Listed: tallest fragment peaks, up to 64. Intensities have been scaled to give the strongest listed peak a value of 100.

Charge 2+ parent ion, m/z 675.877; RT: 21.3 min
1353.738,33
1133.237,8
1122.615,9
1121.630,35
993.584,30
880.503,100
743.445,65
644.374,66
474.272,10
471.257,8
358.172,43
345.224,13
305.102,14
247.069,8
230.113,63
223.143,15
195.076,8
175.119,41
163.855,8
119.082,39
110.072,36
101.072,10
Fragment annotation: y1 at 175.12, y3 at 345.22, y4 at 474.27, y6 at 644.37, y7 at 743.45, y8 at 880.50, y9 at 993.58, y10 at 1121.63, b2 at 230.11, b3 at 358.17, b4 at 471.26, imm(Q) at 101.07, imm(H) at 110.07
Peptide call: TQQLHVAVEAVR 99%
Elemental formula: C58H99N19O18
Calculated monoisotopic mass: 1349.7415 Da
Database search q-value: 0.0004
Neutral mass: 1349.739 Da

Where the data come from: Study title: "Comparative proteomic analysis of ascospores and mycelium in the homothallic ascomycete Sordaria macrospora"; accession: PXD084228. The specimen is from Sordaria macrospora. Sample conditions: genotype: wild type; medium: SWG medium. The enzyme used for digestion was trypsin. Which instrument and fragmentation? Q Exactive HF and HCD.